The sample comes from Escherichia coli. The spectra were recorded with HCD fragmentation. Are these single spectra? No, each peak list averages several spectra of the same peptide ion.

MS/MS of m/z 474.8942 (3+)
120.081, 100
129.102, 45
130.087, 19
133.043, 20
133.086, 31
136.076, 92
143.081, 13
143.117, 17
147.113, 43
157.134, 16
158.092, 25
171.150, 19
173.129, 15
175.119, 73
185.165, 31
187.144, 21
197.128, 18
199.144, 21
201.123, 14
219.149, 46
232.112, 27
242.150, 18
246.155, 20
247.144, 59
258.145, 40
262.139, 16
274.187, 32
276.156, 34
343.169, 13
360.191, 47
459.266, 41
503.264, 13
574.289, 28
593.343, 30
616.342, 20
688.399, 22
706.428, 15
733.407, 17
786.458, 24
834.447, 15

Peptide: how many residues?
Peptide length = 12 residues.

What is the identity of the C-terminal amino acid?
Arginine [R].

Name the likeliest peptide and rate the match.
FVIVC[Carbamidomethyl]DDDVNAR
Estimated confidence: confident, 99%

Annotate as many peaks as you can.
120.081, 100 [imm F]
129.102, 45 [n/a]
130.087, 19 [n/a]
133.043, 20 [imm C(cam)]
133.086, 31 [n/a]
136.076, 92 [n/a]
143.081, 13 [n/a]
143.117, 17 [n/a]
147.113, 43 [n/a]
157.134, 16 [n/a]
158.092, 25 [y1-17]
171.150, 19 [n/a]
173.129, 15 [n/a]
175.119, 73 [y1]
185.165, 31 [n/a]
187.144, 21 [n/a]
197.128, 18 [n/a]
199.144, 21 [n/a]
201.123, 14 [n/a]
219.149, 46 [a2]
232.112, 27 [n/a]
242.150, 18 [n/a]
246.155, 20 [y2]
247.144, 59 [b2]
258.145, 40 [n/a]
262.139, 16 [n/a]
274.187, 32 [n/a]
276.156, 34 [n/a]
343.169, 13 [y3-17]
360.191, 47 [y3]
459.266, 41 [y4]
503.264, 13 [n/a]
574.289, 28 [y5]
593.343, 30 [n/a]
616.342, 20 [n/a]
688.399, 22 [n/a]
706.428, 15 [n/a]
733.407, 17 [n/a]
786.458, 24 [n/a]
834.447, 15 [n/a]

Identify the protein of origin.
3-octaprenyl-4-hydroxybenzoate carboxy-lyase (ubiD, P0AAB4), residues 397 to 408.

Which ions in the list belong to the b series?
b2.

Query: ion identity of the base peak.
You are looking at imm F at m/z 120.081, which corresponds to the immonium ion of phenylalanine.

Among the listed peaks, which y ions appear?
y1, y2, y3, y4 and y5.